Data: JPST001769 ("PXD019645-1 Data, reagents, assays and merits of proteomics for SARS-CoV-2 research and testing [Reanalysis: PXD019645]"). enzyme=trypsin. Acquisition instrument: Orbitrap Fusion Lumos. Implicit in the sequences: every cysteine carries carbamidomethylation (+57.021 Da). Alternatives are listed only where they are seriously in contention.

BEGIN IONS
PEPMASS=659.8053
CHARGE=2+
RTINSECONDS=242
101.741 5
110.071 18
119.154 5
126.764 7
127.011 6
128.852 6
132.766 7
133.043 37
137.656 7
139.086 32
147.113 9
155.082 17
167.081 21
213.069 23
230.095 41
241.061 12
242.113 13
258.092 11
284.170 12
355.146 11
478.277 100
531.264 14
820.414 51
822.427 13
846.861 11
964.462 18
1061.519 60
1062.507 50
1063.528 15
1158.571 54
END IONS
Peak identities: 110.071 -> imm H | 133.043 -> a1 | 147.113 -> y1 | 155.082 -> int. PG | 230.095 -> a2 | 242.113 -> int. PGS | 258.092 -> b2 | 284.170 -> y2 | 355.146 -> b3 | 478.277 -> y4 | 531.264 -> y10^2 | 820.414 -> y7 | 964.462 -> y9 | 1061.519 -> y10 | 1158.571 -> y11
Leading candidate: CPPGSPMNPPHK
Estimated confidence: firm
Monoisotopic mass: 1317.5958 Da
Intensity explained: 68%
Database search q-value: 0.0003
Residues the ladder does not order: G4-S5, P6-N8